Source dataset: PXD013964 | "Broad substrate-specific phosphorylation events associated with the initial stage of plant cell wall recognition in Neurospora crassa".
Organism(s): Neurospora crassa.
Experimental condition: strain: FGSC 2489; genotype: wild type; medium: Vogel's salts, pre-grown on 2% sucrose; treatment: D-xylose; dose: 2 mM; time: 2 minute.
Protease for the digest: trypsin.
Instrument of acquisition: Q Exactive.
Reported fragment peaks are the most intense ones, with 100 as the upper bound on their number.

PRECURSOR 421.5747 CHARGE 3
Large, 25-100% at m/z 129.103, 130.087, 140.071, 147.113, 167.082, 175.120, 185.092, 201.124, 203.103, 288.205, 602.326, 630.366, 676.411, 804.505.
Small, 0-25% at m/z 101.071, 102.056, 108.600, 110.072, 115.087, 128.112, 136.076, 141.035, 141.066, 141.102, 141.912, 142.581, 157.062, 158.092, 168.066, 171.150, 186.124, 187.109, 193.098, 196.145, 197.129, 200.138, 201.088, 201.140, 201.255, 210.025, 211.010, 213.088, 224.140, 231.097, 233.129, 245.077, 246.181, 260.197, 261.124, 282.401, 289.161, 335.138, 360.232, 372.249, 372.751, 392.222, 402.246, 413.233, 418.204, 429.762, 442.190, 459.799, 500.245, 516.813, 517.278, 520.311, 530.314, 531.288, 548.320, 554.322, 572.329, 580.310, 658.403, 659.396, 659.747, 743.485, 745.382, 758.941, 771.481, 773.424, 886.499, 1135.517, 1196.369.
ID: TEDIKRPYLK - 99%
Mods: none | Elemental formula: C57H95N15O17 | Theoretical neutral mass: 1261.7030 Da | Error: -0.6 ppm | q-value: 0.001 | Precursor neutral mass: 1261.702 Da
Ion assignments: imm E = 102.056, y(1)-H2O = 129.103, y(1)-NH3 = 130.087, imm Y = 136.076, y(1) = 147.113, a(2) = 203.103, b(2)-H2O = 213.088, b(2) = 231.097, y(2) = 260.197, y(8)(2+) = 516.813, y(4) = 520.311, y(9)-H2O(2+) = 572.329, y(5) = 676.411, y(6) = 804.505